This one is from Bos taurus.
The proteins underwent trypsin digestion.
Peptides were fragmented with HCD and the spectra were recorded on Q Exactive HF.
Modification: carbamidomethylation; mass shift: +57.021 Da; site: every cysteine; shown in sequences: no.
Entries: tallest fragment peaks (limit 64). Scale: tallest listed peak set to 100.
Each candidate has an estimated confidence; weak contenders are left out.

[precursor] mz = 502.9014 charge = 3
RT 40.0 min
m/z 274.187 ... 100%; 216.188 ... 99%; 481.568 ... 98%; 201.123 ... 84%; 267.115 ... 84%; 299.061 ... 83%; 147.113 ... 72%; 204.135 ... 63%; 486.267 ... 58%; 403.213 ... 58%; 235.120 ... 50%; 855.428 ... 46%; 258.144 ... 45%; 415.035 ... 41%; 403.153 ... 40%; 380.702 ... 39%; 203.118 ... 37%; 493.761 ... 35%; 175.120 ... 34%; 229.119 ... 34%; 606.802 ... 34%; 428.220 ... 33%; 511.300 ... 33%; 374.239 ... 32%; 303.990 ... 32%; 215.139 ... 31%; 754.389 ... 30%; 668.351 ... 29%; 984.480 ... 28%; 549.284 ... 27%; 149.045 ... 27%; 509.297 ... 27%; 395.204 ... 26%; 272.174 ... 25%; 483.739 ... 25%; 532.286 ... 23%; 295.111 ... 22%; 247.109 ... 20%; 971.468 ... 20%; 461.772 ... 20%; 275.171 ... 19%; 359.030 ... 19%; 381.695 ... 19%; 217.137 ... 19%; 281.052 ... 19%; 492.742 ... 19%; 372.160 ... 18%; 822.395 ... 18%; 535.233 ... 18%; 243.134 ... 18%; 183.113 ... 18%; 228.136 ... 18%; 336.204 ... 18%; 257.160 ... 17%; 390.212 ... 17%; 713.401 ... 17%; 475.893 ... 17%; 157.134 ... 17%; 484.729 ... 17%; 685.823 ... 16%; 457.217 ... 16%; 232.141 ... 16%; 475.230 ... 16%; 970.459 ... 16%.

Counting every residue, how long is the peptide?
12 amino acid residues.

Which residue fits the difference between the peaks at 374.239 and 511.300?
The gap comes to 137.061. The residue that fits is histidine (H), residue mass 137.059.

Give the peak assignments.
- y1 +K, 147.113
- y2 +Q, 275.171
- y3 +V, 374.239
- y4 +H, 511.300
- y6 +NE, 754.389
- y7 +T, 855.428
- y7^2, 428.220
- y8 +E, 984.480
- y8^2, 492.742
- y9^2 +L, 549.284
- y10^2 +D, 606.802
- b2 +M(ox)F, 295.111
- y2-H2O, 257.160
- y2-NH3, 258.144
- y8-H2O^2, 483.739
- a2, 267.115
- prec-CH4SO^3, 481.568

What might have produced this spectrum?
  M(ox)FDLETNEHVQK 99%